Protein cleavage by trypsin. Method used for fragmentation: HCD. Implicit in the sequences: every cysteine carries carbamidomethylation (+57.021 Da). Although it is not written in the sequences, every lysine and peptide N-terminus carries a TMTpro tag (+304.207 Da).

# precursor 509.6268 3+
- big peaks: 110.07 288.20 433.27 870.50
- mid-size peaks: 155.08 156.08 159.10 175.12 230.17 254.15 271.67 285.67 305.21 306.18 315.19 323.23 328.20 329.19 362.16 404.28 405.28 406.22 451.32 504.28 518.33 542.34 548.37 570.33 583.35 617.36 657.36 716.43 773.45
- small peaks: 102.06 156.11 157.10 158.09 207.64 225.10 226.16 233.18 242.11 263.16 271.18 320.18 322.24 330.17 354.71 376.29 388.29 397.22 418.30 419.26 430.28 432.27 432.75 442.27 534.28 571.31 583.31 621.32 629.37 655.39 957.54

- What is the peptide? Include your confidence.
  {"QHSPGVLTDLR": 0.99}

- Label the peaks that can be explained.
  * 110.07 = imm H
* 155.08 = int. PG
* 157.10 = int. GV
* 158.09 = y1-NH3
* 175.12 = y1
* 225.10 = int. HS
* 242.11 = int. SPG
* 254.15 = int. PGV
* 271.18 = y2-NH3
* 285.67 = b2^2
* 288.20 = y2
* 305.21 = intact tag
* 320.18 = b3-H2O^2
* 329.19 = b3^2
* 330.17 = int. LTD
* 397.22 = b5-H2O^2
* 405.28 = a1
* 406.22 = b5^2
* 433.27 = b1
* 504.28 = y4
* 542.34 = a2
* 570.33 = b2
* 583.31 = int. PGVLTD
* 617.36 = y5
* 629.37 = a3
* 657.36 = b3
* 716.43 = y6
* 773.45 = y7
* 870.50 = y8
* 957.54 = y9

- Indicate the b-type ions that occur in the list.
  b1, b2, b3 and b5.